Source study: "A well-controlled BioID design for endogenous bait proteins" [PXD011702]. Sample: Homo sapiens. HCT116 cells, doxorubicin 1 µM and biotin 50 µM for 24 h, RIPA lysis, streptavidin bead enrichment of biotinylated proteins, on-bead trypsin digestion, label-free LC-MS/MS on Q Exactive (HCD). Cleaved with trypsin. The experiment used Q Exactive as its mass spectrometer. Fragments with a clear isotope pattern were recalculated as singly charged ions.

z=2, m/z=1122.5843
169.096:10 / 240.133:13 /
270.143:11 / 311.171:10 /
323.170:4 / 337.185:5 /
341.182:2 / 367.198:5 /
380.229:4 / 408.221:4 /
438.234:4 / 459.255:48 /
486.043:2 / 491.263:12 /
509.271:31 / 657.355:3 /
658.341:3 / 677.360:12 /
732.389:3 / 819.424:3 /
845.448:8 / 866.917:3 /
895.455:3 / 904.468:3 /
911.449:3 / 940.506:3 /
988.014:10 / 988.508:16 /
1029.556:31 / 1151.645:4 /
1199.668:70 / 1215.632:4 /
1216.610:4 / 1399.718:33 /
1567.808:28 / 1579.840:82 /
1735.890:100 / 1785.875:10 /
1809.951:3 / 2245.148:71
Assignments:
  169.10 b2
  240.13 internal PAA
  270.14 b3
  311.17 internal AAPA
  337.19 internal PAAP
  341.18 internal TPAA
  367.20 b4
  408.22 internal PAAPA
  438.23 b5
  459.26 y4
  491.26 b6-18
  509.27 b6
  677.36 b8
  732.39 y7
  819.42 y8
  845.45 b10
  895.46 y18-17^2+
  988.01 y20^2+
  988.51 y20^2+ iso1
  1399.72 y13
  1567.81 y15
  1735.89 y17
Likeliest peptide: APTPAAPAPAPSWPLSSSVPSQK (99%)
Chemical formula: C102H158N26O31
Bond coverage: 10 of 22
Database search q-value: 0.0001
Source protein: Cellular tumor antigen p53 (TP53, P04637)
Residues: 79-101
Taxon: Homo sapiens
Measured neutral mass: 2243.154 Da
Termini: one end was not made by the enzyme
Stretches of unproven order: A1-P2, P7-A8, P9-A10, P11-L15, S17-V19, P20-K23